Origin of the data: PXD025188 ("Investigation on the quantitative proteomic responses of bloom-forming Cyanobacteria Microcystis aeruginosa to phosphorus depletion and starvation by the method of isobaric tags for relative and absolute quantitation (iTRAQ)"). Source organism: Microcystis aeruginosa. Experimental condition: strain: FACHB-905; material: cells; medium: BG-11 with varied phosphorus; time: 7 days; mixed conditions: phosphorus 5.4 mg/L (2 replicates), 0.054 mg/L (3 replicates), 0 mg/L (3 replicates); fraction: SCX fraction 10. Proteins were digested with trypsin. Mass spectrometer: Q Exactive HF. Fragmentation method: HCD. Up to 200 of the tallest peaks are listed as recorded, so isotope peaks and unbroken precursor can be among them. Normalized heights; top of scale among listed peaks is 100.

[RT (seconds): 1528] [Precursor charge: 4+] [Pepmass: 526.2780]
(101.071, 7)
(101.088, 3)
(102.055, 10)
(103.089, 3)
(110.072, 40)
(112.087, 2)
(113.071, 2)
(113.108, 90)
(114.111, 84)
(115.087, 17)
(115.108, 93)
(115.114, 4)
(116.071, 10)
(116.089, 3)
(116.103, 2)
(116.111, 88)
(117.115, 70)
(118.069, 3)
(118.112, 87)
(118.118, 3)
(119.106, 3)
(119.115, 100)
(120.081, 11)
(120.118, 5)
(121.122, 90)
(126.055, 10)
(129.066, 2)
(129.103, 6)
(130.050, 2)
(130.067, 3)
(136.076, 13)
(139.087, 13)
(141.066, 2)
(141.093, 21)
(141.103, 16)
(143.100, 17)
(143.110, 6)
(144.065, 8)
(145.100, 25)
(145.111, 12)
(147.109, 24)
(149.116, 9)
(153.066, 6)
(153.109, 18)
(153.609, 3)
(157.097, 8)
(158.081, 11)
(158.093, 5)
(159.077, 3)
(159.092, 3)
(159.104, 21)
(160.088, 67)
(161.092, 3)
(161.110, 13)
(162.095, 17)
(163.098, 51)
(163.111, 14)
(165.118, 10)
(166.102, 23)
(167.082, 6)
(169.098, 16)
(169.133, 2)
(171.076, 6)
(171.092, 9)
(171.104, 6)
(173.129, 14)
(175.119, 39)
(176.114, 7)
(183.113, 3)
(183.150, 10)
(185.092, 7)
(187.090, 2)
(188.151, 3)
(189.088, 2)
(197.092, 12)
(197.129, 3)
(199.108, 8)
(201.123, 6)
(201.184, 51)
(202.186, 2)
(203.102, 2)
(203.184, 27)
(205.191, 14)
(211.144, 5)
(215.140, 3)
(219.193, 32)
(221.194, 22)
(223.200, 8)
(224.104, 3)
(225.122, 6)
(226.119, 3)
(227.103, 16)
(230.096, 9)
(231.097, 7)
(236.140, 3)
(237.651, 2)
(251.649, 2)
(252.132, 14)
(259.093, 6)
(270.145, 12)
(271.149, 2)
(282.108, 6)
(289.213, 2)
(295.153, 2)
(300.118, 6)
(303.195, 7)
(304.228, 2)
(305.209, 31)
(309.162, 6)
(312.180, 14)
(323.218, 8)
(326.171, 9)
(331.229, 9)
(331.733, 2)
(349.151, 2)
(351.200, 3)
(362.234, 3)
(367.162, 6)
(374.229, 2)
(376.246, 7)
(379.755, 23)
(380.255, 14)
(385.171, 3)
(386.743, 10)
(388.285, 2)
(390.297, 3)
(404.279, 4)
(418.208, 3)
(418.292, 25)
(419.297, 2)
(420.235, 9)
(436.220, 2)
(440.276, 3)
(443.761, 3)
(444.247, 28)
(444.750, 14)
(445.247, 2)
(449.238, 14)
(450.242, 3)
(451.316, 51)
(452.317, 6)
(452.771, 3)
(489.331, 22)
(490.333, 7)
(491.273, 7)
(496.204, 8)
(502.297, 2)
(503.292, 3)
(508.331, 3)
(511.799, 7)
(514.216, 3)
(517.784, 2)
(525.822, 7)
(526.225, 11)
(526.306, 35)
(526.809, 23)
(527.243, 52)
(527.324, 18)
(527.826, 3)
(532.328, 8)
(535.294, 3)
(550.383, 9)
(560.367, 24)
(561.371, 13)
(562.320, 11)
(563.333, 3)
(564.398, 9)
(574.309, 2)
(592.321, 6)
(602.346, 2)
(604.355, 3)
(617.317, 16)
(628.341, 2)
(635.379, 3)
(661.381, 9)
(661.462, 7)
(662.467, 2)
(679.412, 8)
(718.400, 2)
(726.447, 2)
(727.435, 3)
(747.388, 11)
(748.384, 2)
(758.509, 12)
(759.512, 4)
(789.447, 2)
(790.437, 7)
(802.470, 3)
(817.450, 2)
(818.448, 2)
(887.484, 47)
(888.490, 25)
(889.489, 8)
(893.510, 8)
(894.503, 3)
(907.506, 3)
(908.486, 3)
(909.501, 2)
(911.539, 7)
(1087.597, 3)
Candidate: [+42.0106]-TASTEITTPATVPEVIHHR
Certainty: 90%
Competing matches: none
Modifications: acetylation on the N-terminus; Theoretical neutral mass: 2101.0804 Da; Backbone bonds with an ion: 10 of 18; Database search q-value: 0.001; Protein: Cytochrome c oxidase subunit 1 (ctaDI, B0JGB1); Taxon: Microcystis aeruginosa; Precursor neutral mass: 2101.083 Da; Residues whose order the peaks leave open: A2-T8, P9-A10, T11-V12
Peak labels:
y1	175.12
y2	312.18
y3	449.24
y3++	225.12
y4	562.32
y5	661.38
y6	790.44
y7	887.48
y7++	444.25
y9	1087.60
y11++	628.34
b1	144.07
y1-NH3	158.09
y2-NH3	295.15
y9-H2O++	535.29
b2-H2O	197.09
b4-H2O	385.17
b5-H2O	514.22
imm(E)	102.06
imm(H)	110.07
imm(R-NH3)	112.09
reporter	113.11
reporter	114.11
reporter	115.11
reporter	115.11
reporter	116.10
reporter	116.11
reporter	117.12
reporter	118.11
reporter	118.12
reporter	119.11
reporter	119.12
reporter	120.12
reporter	121.12
y7++ M+1	444.75
y7++ M+2	445.25
y3 M+1	450.24
y7 M+1	888.49
y7 M+2	889.49